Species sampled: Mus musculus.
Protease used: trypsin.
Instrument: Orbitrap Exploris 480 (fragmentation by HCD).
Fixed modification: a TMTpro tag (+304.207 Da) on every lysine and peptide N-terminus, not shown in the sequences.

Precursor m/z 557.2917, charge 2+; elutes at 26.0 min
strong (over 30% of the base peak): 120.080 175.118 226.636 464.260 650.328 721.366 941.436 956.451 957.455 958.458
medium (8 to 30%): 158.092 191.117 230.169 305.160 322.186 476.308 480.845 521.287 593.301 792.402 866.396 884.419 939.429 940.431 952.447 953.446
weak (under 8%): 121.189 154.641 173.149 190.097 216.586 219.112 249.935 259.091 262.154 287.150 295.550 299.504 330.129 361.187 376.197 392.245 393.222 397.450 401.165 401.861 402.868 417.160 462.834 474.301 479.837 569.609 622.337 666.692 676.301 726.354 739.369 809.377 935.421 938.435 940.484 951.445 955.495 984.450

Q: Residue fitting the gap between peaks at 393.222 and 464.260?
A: Spacing 71.038 -> alanine (A), residue mass 71.037.

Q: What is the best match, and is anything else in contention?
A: SEEAAFR
Estimated confidence: fairly confident, 90%
Other possibilities: none

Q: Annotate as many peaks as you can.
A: 120.080 = imm. F, 158.092 = y1-NH3, 175.118 = y1, 305.160 = y2-NH3, 322.186 = y2, 330.129 = int EEA, 376.197 = y3-NH3, 392.245 = b1, 393.222 = y3, 401.165 = int EEAA, 464.260 = y4, 521.287 = b2, 593.301 = y5, 622.337 = a3, 650.328 = b3, 721.366 = b4, 792.402 = b5

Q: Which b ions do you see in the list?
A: b1, b2, b3, b4 and b5.